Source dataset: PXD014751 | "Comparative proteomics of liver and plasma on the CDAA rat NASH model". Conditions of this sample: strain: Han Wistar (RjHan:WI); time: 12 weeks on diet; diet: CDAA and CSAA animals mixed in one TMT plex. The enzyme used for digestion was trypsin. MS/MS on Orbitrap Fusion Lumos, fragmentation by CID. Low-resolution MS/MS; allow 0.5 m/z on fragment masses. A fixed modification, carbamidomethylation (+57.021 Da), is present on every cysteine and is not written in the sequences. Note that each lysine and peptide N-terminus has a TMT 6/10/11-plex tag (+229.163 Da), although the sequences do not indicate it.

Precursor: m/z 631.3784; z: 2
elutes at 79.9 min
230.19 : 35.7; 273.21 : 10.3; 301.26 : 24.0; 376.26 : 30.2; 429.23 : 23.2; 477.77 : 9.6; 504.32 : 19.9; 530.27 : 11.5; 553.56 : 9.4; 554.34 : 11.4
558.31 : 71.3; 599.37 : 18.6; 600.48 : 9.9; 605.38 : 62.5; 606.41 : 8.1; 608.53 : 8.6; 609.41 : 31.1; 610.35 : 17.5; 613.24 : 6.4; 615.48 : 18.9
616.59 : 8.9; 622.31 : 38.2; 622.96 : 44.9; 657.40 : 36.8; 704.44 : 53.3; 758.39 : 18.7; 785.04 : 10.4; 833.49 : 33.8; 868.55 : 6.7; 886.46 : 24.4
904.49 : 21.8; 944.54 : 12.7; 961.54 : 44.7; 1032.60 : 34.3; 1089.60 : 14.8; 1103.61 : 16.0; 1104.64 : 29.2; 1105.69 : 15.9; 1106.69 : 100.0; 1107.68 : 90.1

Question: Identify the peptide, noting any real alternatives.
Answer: AQEVTQK
Assignment confidence: 99%

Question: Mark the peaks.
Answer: y1 376.26, y2 504.32, y3 605.38, y4 704.44, y5 833.49, y6 961.54, b1 301.26, b2 429.23, b3 558.31, b4 657.40, b5 758.39, b6 886.46, y6-17 944.54, b6-18 868.55, a1 273.21, a3 530.27, prec-18^2 622.31, y3 13C 606.41